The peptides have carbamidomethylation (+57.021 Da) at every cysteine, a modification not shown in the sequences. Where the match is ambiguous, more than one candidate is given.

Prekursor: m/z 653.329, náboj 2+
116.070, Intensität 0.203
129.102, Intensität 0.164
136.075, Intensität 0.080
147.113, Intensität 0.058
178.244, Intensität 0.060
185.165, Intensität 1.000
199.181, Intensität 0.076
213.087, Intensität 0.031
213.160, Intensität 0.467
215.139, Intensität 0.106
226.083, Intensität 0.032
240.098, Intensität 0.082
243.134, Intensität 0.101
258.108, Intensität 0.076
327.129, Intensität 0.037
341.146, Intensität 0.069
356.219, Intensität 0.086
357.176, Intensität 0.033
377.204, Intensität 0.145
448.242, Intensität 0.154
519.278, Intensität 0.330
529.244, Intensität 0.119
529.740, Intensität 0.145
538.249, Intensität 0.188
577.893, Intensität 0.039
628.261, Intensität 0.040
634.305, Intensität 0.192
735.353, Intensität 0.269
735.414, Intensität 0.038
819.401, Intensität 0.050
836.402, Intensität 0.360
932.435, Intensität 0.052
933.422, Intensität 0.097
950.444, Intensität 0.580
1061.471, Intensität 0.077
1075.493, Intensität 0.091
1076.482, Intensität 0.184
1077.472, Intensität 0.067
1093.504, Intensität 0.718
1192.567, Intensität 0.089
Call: IVE(+14.02)NTTDAATEK - 0.90
PTMs: methylation on E3 | Elemental formula: C54H92N14O23 | Calculated mass: 1304.6460 Da | Precursor neutral mass: 1304.643 Da | Residues whose order the peaks leave open: T10-E11
Matched peaks:
y1-H2O: 129.10
y1: 147.11
a2: 185.17
b2: 213.16
int. VE(+14.02)-CO: 215.14
int. E(+14.02)N-H2O: 240.10
int. VE(+14.02): 243.13
int. E(+14.02)N: 258.11
b3: 356.22
int. VE(+14.02)N: 357.18
y3: 377.20
y4: 448.24
y5: 519.28
y10-H2O++: 538.25
y6: 634.31
y7: 735.35
y8: 836.40
y9-H2O: 932.44
y9-NH3: 933.42
y9: 950.44
y10-H2O: 1075.49
y10-NH3: 1076.48
y10: 1093.50
y11: 1192.57

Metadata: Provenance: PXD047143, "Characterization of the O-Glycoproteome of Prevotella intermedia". The biological source of the sample is Prevotella intermedia ATCC 25611 = DSM 20706. Digestion: trypsin. Acquisition instrument: Orbitrap Fusion Lumos.